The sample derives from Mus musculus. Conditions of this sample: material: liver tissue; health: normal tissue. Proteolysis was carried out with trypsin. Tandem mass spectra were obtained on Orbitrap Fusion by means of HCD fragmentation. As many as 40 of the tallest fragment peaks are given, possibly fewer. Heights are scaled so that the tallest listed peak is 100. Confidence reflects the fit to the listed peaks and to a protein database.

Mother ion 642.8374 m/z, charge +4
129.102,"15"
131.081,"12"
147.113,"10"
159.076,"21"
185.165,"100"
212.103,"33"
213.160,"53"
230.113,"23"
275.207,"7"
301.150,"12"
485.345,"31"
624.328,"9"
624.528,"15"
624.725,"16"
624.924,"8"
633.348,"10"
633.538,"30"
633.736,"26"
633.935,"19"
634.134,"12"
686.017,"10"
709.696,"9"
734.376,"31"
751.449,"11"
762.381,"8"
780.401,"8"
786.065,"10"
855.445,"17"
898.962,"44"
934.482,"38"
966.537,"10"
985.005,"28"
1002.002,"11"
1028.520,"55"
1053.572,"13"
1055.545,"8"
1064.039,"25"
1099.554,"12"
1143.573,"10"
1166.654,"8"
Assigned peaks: y1-H2O 129.10, int(AS-CO) 131.08, y1 147.11, int(AS) 159.08, a2 185.17, int(ASA-H2O) 212.10, b2 213.16, int(ASA) 230.11, y2 275.21, int(ASAA) 301.15, y4 485.35, y18³⁺ 686.02, y19³⁺ 709.70, y13²⁺ 734.38, y6 751.45, y21³⁺ 762.38, y22³⁺ 786.07, y14²⁺ 855.45, y15²⁺ 898.96, y16²⁺ 934.48, y8 966.54, y17²⁺ 985.01, y18²⁺ 1028.52, y9 1053.57, y19²⁺ 1064.04, y20²⁺ 1099.55, y10 1166.65
Putative IDs:
1) VLASAASTASK[+114.0429]GEDLSSQHEPLKK | high
Monoisotopic mass: 2567.3191 Da; Bond coverage: 17 of 23; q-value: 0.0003; Source protein: Solute carrier organic anion transporter family member 2B1 (Slco2b1, Q8BXB6); Measured neutral mass: 2567.320 Da